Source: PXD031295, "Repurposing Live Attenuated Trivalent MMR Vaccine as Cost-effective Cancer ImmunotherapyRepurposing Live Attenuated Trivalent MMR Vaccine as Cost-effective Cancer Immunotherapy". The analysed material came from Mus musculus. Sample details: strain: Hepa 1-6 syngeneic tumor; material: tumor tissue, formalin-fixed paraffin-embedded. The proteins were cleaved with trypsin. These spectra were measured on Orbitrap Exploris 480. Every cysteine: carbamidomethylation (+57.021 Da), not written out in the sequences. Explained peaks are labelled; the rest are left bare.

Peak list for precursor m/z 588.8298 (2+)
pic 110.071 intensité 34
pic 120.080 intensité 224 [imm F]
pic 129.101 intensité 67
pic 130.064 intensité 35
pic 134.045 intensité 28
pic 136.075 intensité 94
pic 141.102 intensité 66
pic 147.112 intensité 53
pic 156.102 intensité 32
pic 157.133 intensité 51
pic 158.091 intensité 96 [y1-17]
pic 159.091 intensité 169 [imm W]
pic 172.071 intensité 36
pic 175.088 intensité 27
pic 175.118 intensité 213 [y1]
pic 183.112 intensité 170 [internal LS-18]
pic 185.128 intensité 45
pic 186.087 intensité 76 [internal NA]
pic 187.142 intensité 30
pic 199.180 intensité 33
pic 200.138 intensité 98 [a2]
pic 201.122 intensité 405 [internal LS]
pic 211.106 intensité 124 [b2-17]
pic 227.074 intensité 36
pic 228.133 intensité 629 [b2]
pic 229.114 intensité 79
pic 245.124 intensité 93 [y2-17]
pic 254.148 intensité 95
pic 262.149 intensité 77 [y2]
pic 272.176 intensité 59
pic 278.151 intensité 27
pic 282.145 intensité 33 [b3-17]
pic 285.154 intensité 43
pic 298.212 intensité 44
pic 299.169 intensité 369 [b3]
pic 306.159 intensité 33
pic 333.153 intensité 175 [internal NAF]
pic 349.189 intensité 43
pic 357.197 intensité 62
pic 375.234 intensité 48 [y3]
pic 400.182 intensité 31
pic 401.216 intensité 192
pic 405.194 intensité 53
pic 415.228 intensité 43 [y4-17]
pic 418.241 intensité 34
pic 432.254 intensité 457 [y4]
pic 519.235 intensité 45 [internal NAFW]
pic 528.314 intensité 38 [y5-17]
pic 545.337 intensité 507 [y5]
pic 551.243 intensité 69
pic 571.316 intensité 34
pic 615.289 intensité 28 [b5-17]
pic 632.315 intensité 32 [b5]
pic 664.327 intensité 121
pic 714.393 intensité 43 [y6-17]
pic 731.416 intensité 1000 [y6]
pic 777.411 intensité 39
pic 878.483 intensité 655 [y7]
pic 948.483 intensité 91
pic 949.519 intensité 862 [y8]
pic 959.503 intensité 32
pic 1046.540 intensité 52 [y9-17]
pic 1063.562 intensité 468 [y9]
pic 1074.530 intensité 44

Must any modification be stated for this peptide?
Nope.

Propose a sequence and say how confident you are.
INAFWIGLSR
How sure: 0.99
Likely also present: DIGNIISDAMK, charge 2, m/z 588.80; its peaks: 147.112 -> y1; 278.151 -> y2; 349.189 -> y3; 400.182 -> b4; 551.243 -> y5; 664.327 -> y6; 777.411 -> y7